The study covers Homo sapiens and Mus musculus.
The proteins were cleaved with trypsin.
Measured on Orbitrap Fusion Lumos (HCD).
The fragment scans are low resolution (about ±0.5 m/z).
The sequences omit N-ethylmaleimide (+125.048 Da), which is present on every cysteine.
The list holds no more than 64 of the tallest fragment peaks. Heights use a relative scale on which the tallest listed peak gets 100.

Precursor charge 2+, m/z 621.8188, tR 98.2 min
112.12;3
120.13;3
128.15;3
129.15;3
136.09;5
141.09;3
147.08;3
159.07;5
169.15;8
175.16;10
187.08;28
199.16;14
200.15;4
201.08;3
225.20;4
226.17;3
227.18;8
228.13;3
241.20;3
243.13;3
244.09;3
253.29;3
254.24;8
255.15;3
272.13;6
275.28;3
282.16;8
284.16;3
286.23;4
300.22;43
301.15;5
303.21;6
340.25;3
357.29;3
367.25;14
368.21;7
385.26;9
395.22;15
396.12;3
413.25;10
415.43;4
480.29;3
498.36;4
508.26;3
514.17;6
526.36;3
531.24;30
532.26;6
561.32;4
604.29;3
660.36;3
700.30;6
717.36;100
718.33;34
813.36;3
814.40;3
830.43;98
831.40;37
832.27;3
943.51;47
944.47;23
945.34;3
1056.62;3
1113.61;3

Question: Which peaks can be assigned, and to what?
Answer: 175.16 is y(1) +R, 303.21 is y(2) +Q, 531.24 is y(3) +C, 717.36 is y(4) +W, 830.43 is y(5) +L, 943.51 is y(6) +L, 1056.62 is y(7) +L, 1113.61 is y(8) +G, 187.08 is b(2) +EG, 300.22 is b(3) +L, 413.25 is b(4) +L, 526.36 is b(5) +L, 286.23 is y(2)-NH3, 514.17 is y(3)-NH3, 700.30 is y(4)-NH3, 813.36 is y(5)-NH3, 169.15 is b(2)-H2O, 282.16 is b(3)-H2O, 395.22 is b(4)-H2O, 508.26 is b(5)-H2O, 272.13 is a(3), 385.26 is a(4), 498.36 is a(5), 396.12 is b(4)-H2O 13C, 532.26 is y(3) 13C, 718.33 is y(4) 13C, 831.40 is y(5) 13C, 944.47 is y(6) 13C

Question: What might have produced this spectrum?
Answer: EGLLLWCQR
Confidence: 99%
Could also be: none found

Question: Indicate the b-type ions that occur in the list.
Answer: b2, b3, b4 and b5.